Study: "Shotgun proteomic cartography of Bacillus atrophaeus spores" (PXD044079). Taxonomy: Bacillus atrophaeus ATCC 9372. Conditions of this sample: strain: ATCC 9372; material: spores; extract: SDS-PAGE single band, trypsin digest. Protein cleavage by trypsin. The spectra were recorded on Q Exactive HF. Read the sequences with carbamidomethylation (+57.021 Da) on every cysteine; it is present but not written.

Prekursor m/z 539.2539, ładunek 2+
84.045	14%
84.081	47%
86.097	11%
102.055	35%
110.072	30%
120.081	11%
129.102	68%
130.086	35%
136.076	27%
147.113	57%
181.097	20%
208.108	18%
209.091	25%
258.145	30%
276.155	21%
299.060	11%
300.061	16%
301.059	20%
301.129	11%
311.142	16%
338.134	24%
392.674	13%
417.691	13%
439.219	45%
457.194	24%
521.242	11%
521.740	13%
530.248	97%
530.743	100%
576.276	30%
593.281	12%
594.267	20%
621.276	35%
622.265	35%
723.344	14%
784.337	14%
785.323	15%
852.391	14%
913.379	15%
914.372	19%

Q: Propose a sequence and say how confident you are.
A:
- QPEFHYEK: high

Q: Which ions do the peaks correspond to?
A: {"530.743": "precursor-NH3(2+)", "530.248": "precursor-H2O(2+)", "129.102": "y1-H2O", "147.113": "y1", "84.081": "imm(K-NH3)", "439.219": "y3", "622.265": "b5-NH3", "621.276": "b5-H2O", "130.086": "y1-NH3", "102.055": "imm(E)", "576.276": "y4", "110.072": "imm(H)", "258.145": "y2-H2O", "136.076": "imm(Y)", "209.091": "b2-NH3", "457.194": "b7-H2O(2+)", "338.134": "b3-NH3", "276.155": "y2", "914.372": "b7-NH3", "208.108": "b2-H2O", "311.142": "b5-H2O(2+)", "785.323": "b6-NH3", "913.379": "b7-H2O", "852.391": "y6", "723.344": "y5", "784.337": "b6-H2O", "84.045": "imm(E-H2O)", "417.691": "y6-H2O(2+)", "392.674": "b6-H2O(2+)", "301.129": "internal HY", "120.081": "imm(F)"}